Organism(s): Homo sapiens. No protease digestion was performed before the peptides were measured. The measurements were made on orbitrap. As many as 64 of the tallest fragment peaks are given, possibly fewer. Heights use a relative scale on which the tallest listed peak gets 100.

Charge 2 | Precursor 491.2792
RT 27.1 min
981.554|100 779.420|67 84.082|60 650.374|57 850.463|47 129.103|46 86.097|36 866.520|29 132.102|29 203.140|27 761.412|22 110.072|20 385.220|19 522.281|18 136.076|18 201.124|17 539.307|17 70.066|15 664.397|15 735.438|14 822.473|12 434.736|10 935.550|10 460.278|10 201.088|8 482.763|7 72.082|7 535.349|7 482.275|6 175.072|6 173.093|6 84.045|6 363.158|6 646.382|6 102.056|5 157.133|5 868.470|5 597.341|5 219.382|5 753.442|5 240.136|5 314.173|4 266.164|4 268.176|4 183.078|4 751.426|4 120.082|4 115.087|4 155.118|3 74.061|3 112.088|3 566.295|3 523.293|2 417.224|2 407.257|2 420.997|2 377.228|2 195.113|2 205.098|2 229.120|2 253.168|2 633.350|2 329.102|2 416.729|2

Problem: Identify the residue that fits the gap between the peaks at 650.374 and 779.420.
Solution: With a residue mass of 129.043, glutamate (E) matches the gap of 129.046.

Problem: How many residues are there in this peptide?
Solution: The peptide is 8 residues long.

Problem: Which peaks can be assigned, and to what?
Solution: 84.05 Imm-E-H2O, 84.08 Imm-K-NH3, 86.10 Imm-L/I, 102.06 Imm-E, 110.07 Imm-H, 112.09 Imm-R-NH3, 132.10 y1, 173.09 EA-CO internal, 183.08 EA-H2O internal, 201.09 EA internal, 201.12 a2, 203.14 y2, 229.12 b2, 266.16 HK internal, 314.17 y3-H2O, 377.23 y6++, 385.22 b3, 416.73 b7-H2O++, 417.22 b7-NH3++, 460.28 y4, 482.28 precursor-H2O++, 482.76 precursor-NH3++, 522.28 b4, 535.35 LRHK internal, 597.34 y5, 633.35 b5-NH3, 650.37 b5, 735.44 y6-H2O, 751.43 a6, 753.44 y6, 761.41 b6-H2O, 779.42 b6, 850.46 b7, 866.52 y7, 981.55 precursor

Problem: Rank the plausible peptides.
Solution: DLRHKEAL
P(correct): 99%